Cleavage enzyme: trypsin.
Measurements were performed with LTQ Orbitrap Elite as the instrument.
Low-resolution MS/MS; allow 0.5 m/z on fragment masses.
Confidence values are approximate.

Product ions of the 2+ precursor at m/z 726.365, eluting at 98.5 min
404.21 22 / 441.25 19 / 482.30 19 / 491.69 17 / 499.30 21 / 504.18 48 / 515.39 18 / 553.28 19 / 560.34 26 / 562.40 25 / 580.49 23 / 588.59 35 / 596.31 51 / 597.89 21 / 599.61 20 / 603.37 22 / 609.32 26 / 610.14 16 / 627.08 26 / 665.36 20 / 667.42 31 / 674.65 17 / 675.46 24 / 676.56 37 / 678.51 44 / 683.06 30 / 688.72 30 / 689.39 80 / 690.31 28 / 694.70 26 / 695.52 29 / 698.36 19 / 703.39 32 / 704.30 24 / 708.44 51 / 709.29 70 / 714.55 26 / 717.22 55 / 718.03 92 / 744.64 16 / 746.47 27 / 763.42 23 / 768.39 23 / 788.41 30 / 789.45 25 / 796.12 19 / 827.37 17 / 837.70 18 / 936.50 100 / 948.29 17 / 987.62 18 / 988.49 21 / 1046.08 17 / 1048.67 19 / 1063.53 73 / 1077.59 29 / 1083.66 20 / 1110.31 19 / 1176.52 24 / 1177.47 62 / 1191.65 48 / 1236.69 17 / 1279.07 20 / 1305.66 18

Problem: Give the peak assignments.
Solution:
m/z 689.39: y6
m/z 788.41: y7 +V
m/z 1063.53: y9 +DC(+57.02)
m/z 1191.65: y10 +K
m/z 596.31: y10^2
m/z 763.42: b6
m/z 1077.59: b9 +GQE
m/z 1176.52: b10 +V
m/z 1305.66: b11 +E
m/z 746.47: b6-NH3
m/z 504.18: y4 or b4
m/z 717.22: precursor-H2O^2
m/z 690.31: y6 M+1

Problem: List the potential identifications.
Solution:
1) FLKDC(+57.02)VGQEVEK: confident, 99%

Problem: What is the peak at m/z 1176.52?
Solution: The peak at m/z 1176.52 is b10: the first 10 residues (FLKDCVGQEV), charge 1+.

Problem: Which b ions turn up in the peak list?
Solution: b6, b9, b10 and b11.

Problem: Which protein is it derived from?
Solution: Phosphoglycerate kinase (PGK1, A0A8C0Z0D9), residues 95 to 106 (shared; other genes: 1).